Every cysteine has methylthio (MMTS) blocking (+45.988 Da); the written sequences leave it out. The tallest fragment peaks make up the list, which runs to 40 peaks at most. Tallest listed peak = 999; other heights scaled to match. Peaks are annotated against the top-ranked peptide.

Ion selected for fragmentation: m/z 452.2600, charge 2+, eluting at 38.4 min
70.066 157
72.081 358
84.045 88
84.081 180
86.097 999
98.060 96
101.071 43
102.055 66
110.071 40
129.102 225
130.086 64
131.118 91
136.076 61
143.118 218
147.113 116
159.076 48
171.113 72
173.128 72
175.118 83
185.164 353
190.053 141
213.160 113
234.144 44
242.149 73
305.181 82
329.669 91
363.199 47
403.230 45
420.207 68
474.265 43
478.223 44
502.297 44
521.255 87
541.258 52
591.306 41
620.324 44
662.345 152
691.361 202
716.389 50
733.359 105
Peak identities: 147.113 is y1, 305.181 is y3, 420.207 is y4, 521.255 is y5, 620.324 is y6, 691.361 is y7, 213.160 is b2, 129.102 is y1-H2O, 130.086 is y1-NH3, 185.164 is a2, 143.118 is int AV-CO, 159.076 is int GT, 171.113 is int AV, 72.081 is Imm-V, 84.081 is Imm-K-NH3, 86.097 is Imm-L/I
Candidate: VIAVTN(+0.98)GTK 0.99
Modifications: deamidation on N6 | Mass error: -2.0 ppm | Matched intensity: 65% | Backbone bonds with an ion: 6 of 8 | Protein's organism: Saccharomyces cerevisiae | Neutral mass: 902.505 Da

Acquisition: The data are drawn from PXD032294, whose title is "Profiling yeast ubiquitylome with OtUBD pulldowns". Sample origin: Saccharomyces cerevisiae. Sample conditions: material: whole cell lysate, affinity pulldown eluate; medium: YPD; time: mid-exponential phase. Protein cleavage by trypsin. Instrument of acquisition: Q Exactive.